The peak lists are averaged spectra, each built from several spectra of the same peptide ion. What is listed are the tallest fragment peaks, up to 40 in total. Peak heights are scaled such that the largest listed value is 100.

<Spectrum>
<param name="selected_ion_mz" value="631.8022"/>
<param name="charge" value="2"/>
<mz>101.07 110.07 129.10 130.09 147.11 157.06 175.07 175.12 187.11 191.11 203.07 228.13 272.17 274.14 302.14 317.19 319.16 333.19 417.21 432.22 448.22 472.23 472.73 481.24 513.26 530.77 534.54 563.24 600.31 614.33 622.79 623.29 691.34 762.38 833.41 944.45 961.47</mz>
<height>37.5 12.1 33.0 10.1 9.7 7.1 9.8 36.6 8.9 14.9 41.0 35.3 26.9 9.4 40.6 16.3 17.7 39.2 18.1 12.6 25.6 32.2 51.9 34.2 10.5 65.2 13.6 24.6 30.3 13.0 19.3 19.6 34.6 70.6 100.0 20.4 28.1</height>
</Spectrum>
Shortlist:
1) SDVQAAKDDAAR[Oxidation] (confidence 99%)
Modifications: oxidation on R12
Molecular formula: C49H83N17O22
Theoretical neutral mass: 1261.5899 Da
Explained intensity: 75%
Source protein: Major outer membrane lipoprotein Lpp (lpp, P69776)
Peak identities: {"immonium Q": 101.07, "a2+": 175.07, "y1+": 191.11, "b2+": 203.07, "internal VQ": 228.13, "a3+": 274.14, "b3+": 302.14, "y3+": 333.19, "y8++": 417.21, "y4+": 448.22, "y9-H2O++": 472.23, "y9-NH3++": 472.73, "y9++": 481.24, "y10++": 530.77, "y5+": 563.24, "prec-H2O++": 622.79, "prec-NH3++": 623.29, "y6+": 691.34, "y7+": 762.38, "y8+": 833.41, "y9-NH3+": 944.45, "y9+": 961.47}

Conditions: Sample: Escherichia coli. Fragmentation was done with HCD.